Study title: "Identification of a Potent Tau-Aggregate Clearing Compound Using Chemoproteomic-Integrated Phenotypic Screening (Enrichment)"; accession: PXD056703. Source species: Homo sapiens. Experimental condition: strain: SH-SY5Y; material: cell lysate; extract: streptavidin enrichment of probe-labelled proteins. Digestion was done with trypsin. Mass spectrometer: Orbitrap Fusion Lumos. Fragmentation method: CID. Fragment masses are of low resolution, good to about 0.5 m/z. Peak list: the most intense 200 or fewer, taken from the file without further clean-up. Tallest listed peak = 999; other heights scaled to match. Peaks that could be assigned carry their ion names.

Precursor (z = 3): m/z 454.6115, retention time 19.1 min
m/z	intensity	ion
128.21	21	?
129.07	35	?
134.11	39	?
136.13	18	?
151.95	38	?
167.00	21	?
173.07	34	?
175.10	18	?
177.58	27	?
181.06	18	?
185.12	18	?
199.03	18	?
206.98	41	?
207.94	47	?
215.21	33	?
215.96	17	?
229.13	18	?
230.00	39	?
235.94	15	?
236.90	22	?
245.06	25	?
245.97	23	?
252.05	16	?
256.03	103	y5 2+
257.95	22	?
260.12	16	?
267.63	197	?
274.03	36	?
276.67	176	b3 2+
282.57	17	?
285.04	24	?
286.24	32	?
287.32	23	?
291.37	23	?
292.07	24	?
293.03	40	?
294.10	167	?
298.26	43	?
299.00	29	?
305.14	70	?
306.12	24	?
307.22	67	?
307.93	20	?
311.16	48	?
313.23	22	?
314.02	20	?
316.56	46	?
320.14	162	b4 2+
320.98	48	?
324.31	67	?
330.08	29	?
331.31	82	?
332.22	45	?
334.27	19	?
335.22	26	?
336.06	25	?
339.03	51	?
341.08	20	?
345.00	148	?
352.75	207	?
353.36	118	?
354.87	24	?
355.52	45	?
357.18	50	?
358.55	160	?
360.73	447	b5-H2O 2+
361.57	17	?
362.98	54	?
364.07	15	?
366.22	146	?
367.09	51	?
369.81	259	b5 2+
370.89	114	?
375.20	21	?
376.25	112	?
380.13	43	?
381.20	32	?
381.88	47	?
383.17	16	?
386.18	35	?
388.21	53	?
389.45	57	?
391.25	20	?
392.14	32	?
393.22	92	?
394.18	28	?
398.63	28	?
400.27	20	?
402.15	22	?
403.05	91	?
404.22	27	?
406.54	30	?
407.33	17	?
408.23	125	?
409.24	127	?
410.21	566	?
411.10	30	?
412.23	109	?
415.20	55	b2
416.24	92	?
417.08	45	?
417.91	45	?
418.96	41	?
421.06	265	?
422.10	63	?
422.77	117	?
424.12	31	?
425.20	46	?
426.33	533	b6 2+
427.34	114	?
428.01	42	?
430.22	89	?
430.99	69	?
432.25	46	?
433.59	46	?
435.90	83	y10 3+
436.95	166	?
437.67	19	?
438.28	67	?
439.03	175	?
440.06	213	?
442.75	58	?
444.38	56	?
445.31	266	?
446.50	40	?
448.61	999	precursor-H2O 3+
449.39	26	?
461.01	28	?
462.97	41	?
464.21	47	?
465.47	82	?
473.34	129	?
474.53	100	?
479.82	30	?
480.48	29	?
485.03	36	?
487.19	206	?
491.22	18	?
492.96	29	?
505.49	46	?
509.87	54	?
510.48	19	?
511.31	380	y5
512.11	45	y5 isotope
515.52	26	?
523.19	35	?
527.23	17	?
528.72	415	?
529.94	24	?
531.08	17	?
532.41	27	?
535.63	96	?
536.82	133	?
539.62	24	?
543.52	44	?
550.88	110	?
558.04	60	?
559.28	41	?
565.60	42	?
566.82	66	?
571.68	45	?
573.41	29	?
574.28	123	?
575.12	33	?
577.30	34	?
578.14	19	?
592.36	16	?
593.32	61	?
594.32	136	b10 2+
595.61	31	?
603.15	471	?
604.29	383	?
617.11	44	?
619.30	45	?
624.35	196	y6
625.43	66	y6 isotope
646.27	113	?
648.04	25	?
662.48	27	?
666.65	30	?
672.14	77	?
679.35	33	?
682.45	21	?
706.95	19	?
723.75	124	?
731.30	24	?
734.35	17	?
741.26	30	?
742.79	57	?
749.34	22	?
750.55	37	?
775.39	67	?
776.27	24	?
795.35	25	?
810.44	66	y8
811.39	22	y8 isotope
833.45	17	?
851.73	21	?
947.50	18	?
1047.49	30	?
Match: GK(tmt)HSVIPPAAR, probability 0.98
Formula: C58[13C]4H105N18[15N]O15; Precursor mass error: -1.1 ppm; Share of listed intensity explained: 25%; Bonds covered: 7 of 10; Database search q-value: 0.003; Protein's organism: Homo sapiens